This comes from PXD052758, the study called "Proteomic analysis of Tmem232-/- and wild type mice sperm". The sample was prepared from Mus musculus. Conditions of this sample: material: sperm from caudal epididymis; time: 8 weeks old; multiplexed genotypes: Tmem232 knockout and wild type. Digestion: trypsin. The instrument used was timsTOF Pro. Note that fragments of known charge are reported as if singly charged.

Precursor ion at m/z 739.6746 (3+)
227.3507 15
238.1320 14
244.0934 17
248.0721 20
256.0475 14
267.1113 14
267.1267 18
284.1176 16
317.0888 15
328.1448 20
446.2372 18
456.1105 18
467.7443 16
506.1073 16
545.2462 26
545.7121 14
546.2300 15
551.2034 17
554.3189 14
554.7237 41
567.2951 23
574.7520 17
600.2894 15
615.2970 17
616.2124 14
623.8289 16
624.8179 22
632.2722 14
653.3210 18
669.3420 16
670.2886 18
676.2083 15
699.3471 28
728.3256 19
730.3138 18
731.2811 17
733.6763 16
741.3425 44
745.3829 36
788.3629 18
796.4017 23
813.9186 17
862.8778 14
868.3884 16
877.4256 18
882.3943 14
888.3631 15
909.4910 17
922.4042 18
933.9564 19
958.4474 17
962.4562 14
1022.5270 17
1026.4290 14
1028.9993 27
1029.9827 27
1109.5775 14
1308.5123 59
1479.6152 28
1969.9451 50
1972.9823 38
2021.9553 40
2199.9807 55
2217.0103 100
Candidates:
* C[Carbamidomethyl]SSEGAHLEHAELQDQLHR (confidence 90%)
Mods: carbamidomethylation on C1
Chemical formula: C90H141N31O33S
Calculated monoisotopic mass: 2216.0029 Da
Precursor mass error: -0.4 ppm
Cleavages seen: 7 of 18
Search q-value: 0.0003
Protein: FYVE and coiled-coil domain-containing protein 1 (Fyco1, Q8VDC1)
Residues the ladder does not order: S3-E4, G5-E9, A11-E12, Q14-R19
Labelled peaks:
248.0721 b2
317.0888 b3-H2O
446.2372 y7-H2O(2+)
545.7121 b10-H2O(2+)
554.7237 b10(2+)
615.2970 y10-NH3(2+)
623.8289 y10(2+)
733.6763 p-H2O(3+)
796.4017 y6
877.4256 y15(2+)
888.3631 b16-NH3(2+)
909.4910 y7
1028.9993 y18(2+)
1109.5775 y9
1308.5123 b12
1969.9451 y17
2217.0103 p